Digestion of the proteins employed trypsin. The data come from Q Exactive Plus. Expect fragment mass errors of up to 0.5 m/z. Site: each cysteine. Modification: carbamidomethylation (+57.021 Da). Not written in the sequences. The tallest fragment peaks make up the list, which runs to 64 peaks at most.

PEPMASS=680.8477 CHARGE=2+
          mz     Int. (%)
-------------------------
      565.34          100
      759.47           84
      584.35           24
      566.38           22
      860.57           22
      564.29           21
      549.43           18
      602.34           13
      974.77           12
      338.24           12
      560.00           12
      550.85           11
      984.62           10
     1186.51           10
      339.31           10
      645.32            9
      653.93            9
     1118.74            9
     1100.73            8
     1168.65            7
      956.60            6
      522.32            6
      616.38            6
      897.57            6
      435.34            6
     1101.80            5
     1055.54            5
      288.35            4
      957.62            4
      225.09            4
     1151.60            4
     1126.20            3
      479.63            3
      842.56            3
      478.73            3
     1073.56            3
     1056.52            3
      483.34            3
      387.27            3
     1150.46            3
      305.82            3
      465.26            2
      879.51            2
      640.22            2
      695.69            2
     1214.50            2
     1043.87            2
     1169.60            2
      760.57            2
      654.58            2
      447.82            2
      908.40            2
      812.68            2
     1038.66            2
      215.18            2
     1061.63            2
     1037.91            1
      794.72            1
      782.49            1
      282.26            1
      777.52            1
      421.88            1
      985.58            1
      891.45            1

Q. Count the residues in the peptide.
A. Residue count: 12.

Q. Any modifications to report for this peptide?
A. Yes, this peptide carries acetylation on the N-terminus and oxidation on M10.

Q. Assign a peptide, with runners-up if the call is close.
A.
1) (+42.01)-SLGSNTPINM(+15.99)IR, 0.85

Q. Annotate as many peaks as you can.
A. 215.18 a2 | 225.09 b2-H2O | 282.26 b3-H2O | 288.35 y2 | 387.27 b4 | 435.34 y3 | 483.34 b5-H2O | 522.32 y9-H2O^2+ | 549.43 y4 | 550.85 y10-H2O^2+ | 560.00 y10^2+ | 584.35 b6-H2O | 602.34 b6 | 616.38 y11^2+ | 759.47 y6 | 760.57 y6 isotope | 842.56 y7-H2O | 860.57 y7 | 956.60 y8-H2O | 974.77 y8 | 1055.54 b10-H2O | 1073.56 b10 | 1100.73 y10-H2O | 1101.80 y10-H2O isotope | 1118.74 y10 | 1168.65 b11-H2O